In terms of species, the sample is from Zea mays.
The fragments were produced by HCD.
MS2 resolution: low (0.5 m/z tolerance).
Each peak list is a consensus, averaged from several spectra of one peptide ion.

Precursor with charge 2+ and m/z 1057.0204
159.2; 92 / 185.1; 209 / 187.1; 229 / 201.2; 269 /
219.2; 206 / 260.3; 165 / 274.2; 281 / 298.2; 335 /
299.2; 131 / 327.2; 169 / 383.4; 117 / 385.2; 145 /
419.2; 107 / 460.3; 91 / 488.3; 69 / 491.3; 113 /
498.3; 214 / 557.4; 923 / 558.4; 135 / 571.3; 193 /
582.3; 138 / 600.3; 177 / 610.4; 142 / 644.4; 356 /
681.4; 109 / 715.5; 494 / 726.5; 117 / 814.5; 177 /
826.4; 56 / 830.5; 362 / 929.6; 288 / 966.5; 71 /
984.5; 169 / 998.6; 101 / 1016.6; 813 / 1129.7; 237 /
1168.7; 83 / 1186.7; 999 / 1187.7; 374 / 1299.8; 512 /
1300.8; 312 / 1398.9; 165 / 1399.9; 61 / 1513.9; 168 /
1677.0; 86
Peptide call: DSAYYDVLGLSVDASPAEIK
How sure: high, 99%
Alternatives: none in contention
Mods: none; Formula: C94H145N21O34; Calculated monoisotopic mass: 2112.0263 Da; Stretches of unproven order: D1-A3, A17-E18, I19-K20
Peak annotations: 1186.7: y12; 557.4: y5; 1016.6: y10; 1299.8: y13; 715.5: y7; 1187.7: y12 M+1; 830.5: y8; 644.4: y6; 1300.8: y13 M+1; 929.6: y9; 274.2: b3; 1129.7: y11; 185.1: b2-H2O; 814.5: b7; 600.3: b5; 984.5: b9; 1513.9: y15; 260.3: y2; 1398.9: y14; 582.3: b5-H2O; 558.4: y5 M+1; 419.2: b4-H2O; 998.6: y10-H2O; 460.3: y4; 1677.0: y16; 1168.7: y12-H2O; 966.5: b9-H2O; 1399.9: y14 M+1